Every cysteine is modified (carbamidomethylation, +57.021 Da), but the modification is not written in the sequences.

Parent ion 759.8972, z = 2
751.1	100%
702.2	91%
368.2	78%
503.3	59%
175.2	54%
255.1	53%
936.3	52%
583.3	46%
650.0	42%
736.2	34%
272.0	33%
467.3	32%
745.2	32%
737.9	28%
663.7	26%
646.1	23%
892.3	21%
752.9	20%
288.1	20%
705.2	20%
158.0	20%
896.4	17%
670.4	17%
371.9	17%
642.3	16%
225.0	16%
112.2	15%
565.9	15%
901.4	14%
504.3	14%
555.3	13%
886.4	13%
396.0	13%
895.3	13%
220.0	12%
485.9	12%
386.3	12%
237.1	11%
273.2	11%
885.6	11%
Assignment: DRLVVSGSSDNTIR
Estimated confidence: very strong
Modified residues: none | Precursor mass error: +0.0 ppm | Matched intensity: 65% | Bonds covered: 10 of 13 | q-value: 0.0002 | Observed mass: 1517.780 Da | Residues the ladder does not order: L3-V5, G7-S8
Matched peaks:
751.1	100% [p-18^2]
702.2	91% [y13^2]
368.2	78% [b3-17]
503.3	59% [y4]
175.2	54% [y1]
255.1	53% [b2-17]
936.3	52% [y9]
583.3	46% [b5]
650.0	42% [unknown]
736.2	34% [unknown]
272.0	33% [b2]
467.3	32% [b4-17]
745.2	32% [unknown]
737.9	28% [unknown]
663.7	26% [unknown]
646.1	23% [unknown]
892.3	21% [unknown]
752.9	20% [unknown]
288.1	20% [y2]
705.2	20% [y6]
158.0	20% [y1-17]
896.4	17% [unknown]
670.4	17% [b6]
371.9	17% [unknown]
642.3	16% [a6]
225.0	16% [unknown]
112.2	15% [unknown]
565.9	15% [b11^2]
901.4	14% [b9]
504.3	14% [y4 13C]
555.3	13% [a5]
886.4	13% [unknown]
396.0	13% [unknown]
895.3	13% [unknown]
220.0	12% [unknown]
485.9	12% [unknown]
386.3	12% [unknown]
237.1	11% [unknown]
273.2	11% [unknown]
885.6	11% [unknown]

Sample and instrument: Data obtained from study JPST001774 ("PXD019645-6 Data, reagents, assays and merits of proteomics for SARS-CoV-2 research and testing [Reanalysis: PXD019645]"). Digested with trypsin. The instrument was Orbitrap Fusion Lumos. Fragments were measured at unit resolution, so match them within 0.5 m/z.